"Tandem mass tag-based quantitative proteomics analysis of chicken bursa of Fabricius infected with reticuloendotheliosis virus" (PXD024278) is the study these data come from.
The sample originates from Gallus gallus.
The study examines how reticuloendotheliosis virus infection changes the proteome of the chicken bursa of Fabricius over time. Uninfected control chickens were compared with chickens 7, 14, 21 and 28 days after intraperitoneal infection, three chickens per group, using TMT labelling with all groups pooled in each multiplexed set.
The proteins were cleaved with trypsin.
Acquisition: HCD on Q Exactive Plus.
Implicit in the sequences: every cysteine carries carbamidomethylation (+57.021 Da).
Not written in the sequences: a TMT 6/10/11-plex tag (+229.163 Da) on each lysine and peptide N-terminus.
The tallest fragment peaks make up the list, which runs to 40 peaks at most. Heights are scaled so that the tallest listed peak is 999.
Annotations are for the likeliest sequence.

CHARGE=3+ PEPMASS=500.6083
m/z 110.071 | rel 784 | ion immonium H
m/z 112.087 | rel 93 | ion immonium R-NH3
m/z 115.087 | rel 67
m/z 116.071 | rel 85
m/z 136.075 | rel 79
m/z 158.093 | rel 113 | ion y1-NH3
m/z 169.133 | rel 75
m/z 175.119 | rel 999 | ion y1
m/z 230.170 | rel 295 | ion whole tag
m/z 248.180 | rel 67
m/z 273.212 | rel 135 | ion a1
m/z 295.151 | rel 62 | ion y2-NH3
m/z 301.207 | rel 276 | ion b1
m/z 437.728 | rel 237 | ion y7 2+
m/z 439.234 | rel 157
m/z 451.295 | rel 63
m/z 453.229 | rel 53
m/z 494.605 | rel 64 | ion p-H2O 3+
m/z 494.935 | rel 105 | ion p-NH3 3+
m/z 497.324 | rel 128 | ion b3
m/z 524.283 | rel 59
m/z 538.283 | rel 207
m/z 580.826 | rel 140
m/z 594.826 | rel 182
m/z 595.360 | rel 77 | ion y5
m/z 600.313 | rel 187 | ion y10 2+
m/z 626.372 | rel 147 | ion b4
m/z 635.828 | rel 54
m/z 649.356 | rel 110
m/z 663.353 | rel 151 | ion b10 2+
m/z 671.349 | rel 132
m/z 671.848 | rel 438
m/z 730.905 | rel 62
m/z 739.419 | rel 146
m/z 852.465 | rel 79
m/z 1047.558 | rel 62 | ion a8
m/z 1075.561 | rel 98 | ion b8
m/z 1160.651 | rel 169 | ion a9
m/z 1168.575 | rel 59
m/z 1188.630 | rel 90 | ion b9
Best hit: APVEQEVAIHR, carrying a sodium ion in place of a proton (+21.982 Da) at an undetermined site
ID confidence: highly likely
Source protein: Small ribosomal subunit protein uS10 (RPS20, F1NH93); Position in protein: 9-19; Species: Gallus gallus